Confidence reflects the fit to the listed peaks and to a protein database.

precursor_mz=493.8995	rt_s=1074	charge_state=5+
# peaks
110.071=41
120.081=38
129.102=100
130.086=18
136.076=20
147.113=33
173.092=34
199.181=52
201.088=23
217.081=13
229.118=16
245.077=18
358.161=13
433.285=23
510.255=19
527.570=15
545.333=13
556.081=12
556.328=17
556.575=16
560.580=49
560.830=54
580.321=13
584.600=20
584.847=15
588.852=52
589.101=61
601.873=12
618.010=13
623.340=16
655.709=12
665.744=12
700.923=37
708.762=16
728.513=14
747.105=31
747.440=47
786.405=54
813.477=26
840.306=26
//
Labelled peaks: y1 +K = 147.11, y7^2 = 433.29, y9^2 +SH = 545.33, y10^2 +I = 601.87, y12^2 +PT = 700.92, y14^2 +PQ = 813.48, y17^3 +LKK = 665.74, y18^3 +E = 708.76, y19^3 +D = 747.11, b17^3 = 655.71, y1-H2O = 129.10, y1-NH3 = 130.09, a2 = 199.18, internal-IDE = 358.16, imm(H) = 110.07, y19^3 M+1 = 747.44
Match: IIDELKKPQPTISHHLNILKK
Confidence: secure, 99%
Alternative assignments: none
PTMs: none
Monoisotopic mass: 2464.4530 Da
Matched intensity: 44%
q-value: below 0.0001
Protein's organism: Methanococcus maripaludis
Precursor neutral mass: 2464.461 Da
Residues the ladder does not order: L5-K7, P8-Q9, P10-T11, S13-H14, H15-N17, I18-K20

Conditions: The study covers Nitratidesulfovibrio vulgaris str. Hildenborough and Methanococcus maripaludis S2. The enzyme used for digestion was trypsin. The measurements used Orbitrap Exploris 480 as the mass spectrometer and HCD for fragmentation.